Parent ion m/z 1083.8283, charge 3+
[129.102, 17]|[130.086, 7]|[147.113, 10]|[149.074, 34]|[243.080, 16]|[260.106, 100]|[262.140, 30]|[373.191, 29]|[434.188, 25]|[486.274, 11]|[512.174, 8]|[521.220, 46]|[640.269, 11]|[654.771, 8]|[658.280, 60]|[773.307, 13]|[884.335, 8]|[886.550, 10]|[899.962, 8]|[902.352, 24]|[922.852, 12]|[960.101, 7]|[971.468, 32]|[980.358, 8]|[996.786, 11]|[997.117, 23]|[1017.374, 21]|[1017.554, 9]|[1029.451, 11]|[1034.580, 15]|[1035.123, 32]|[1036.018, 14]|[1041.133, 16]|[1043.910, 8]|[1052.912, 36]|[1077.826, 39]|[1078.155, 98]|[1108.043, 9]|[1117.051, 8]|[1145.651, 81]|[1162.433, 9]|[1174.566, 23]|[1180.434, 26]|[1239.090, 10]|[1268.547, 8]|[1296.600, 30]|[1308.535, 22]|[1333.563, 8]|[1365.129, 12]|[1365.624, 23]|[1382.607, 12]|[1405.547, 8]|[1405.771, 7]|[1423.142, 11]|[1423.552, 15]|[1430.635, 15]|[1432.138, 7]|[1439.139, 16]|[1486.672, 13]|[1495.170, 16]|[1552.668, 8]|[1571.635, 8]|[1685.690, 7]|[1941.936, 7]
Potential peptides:
1. MQILVERFKPYC(cam)NFDKYDEDHSGDDK	0.99
Mods: carbamidomethylation on C12
Error: +2.7 ppm
Matched intensity: 80%
Bonds covered: 18 of 25
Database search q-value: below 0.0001
Neutral mass: 3248.463 Da
Residues the ladder does not order: M1-Q2, V5-E6, R7-F8, P10-Y11, C12-F14, G23-D24
Matched peaks: {"260.106": "b2", "1078.155": "parent-NH3(3+)", "1145.651": "b9", "658.280": "y6", "521.220": "y5", "1077.826": "parent-H2O(3+)", "1052.912": "y17(2+)", "971.468": "b15(2+)", "1296.600": "b20(2+)", "262.140": "y2", "373.191": "b3", "1180.434": "y10", "434.188": "y4", "902.352": "y8", "1365.624": "b21(2+) isotope", "1174.566": "b18(2+)", "1308.535": "y11", "1017.374": "y9", "129.102": "y1-H2O", "243.080": "b2-NH3", "1439.139": "y23(2+)", "1423.552": "y12", "1430.635": "y23-NH3(2+)", "1486.672": "y24-H2O(2+)", "773.307": "y7", "1365.129": "b21(2+)", "1382.607": "y22(2+)", "922.852": "y15(2+)", "640.269": "y6-H2O", "486.274": "b4", "1239.090": "b19(2+)", "147.113": "y1", "1108.043": "b17-H2O(2+)", "1017.554": "b8", "1162.433": "y10-H2O", "654.771": "y11(2+)", "1268.547": "y20(2+)", "1117.051": "b17(2+)", "1043.910": "y17-H2O(2+)", "884.335": "y8-H2O", "1405.547": "y12-H2O", "1405.771": "b11", "1941.936": "b15", "130.086": "y1-NH3"}

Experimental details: Proteins were digested with trypsin. Spectra were recorded on Orbitrap Exploris 480 using HCD fragmentation.